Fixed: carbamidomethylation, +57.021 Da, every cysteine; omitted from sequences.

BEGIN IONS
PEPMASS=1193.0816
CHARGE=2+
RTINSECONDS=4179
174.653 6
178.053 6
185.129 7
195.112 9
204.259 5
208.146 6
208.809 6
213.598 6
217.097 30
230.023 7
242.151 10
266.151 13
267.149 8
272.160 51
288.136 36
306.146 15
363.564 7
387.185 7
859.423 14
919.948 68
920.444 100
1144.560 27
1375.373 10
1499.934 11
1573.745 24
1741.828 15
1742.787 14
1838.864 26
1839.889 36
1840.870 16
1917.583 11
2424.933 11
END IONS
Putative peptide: FSALQPPAPSGSTPSTPVEFDSR[+10.0083]
Confidence: probable, 90%
PTMs: a heavy SILAC label on R23; Molecular formula: C99[13C]6H159N23[15N]4O36; Theoretical neutral mass: 2384.1524 Da; Precursor error: -1.6 ppm; Share of listed intensity explained: 69%; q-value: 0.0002; Protein match: Eukaryotic translation initiation factor 4 gamma 3 (EIF4G3, O43432); Residues: 1101-1123; Species: Homo sapiens; Stretches of unproven order: F1-A3, L4-Q5, P7-A8, P9-T13, P14-T16, P17-F20
Fragment ions: 185.129 -> y(1) | 272.160 -> y(2) | 387.185 -> y(3) | 859.423 -> y(7) | 1144.560 -> y(10) | 1573.745 -> y(15) | 1741.828 -> y(17) | 919.948 -> y(18)++ | 306.146 -> b(3) | 217.097 -> b(2)-H2O | 288.136 -> b(3)-H2O | 195.112 -> internal-PP | 242.151 -> internal-LQ | 266.151 -> internal-PPA | 920.444 -> y(18)++ isotope

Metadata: Sample species: Homo sapiens. The sample: strain: HEK293; material: cells; extract: streptavidin pulldown; silac mix: light naive cells vs heavy SBP-tagged eIF4A1-expressing cells. Cleaved with trypsin. Mass spectrometer: Q Exactive.